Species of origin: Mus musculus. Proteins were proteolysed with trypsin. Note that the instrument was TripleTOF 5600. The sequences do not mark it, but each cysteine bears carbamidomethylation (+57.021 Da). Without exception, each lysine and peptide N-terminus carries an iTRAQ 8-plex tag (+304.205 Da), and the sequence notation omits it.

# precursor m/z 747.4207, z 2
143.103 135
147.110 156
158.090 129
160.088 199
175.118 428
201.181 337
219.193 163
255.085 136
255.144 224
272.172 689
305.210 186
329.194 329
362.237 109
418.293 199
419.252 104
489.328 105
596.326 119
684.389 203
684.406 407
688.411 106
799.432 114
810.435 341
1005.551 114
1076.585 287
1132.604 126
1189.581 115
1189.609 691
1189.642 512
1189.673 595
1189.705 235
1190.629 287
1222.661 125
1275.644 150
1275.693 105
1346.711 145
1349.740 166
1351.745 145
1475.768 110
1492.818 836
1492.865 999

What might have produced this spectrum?
GSFVDLGLEPR (probable)

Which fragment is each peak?
y_1-17 158.090
y_1 175.118
y_2-17 255.144
y_2 272.172
b_1 362.237
b_3 596.326
y_6 684.406
y_7 799.432
b_5 810.435
y_10 1132.604
b_9 1222.661

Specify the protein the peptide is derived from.
Probable ATP-dependent RNA helicase DDX28 (Ddx28, Q9CWT6), residues 126 to 136.

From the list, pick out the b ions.
b1, b3, b5 and b9.

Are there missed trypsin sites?
None present.